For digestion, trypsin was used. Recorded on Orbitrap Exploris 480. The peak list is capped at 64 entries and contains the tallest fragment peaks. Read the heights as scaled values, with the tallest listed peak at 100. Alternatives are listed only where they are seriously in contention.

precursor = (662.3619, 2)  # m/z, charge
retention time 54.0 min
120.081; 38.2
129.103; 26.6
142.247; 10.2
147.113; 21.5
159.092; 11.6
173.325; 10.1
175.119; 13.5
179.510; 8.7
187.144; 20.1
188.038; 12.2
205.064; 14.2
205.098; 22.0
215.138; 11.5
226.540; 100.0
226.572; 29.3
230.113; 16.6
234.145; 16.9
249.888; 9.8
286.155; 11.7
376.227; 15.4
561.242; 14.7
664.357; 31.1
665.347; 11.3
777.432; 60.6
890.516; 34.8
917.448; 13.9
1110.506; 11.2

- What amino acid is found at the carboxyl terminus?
  Lysine (K)

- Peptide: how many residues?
  12 amino acid residues.

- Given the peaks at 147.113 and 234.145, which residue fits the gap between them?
  The residue mass of serine (S) is 87.032, which matches the gap of 87.032.

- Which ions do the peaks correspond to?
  {"147.113": "y1 +K", "234.145": "y2 +S", "664.357": "y6", "777.432": "y7 +I", "890.516": "y8 +I", "205.098": "b2 +FG", "129.103": "y1-18", "120.081": "imm. F"}

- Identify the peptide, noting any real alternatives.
  FGTQIITETVSK
P(correct): 99%
Also possible: -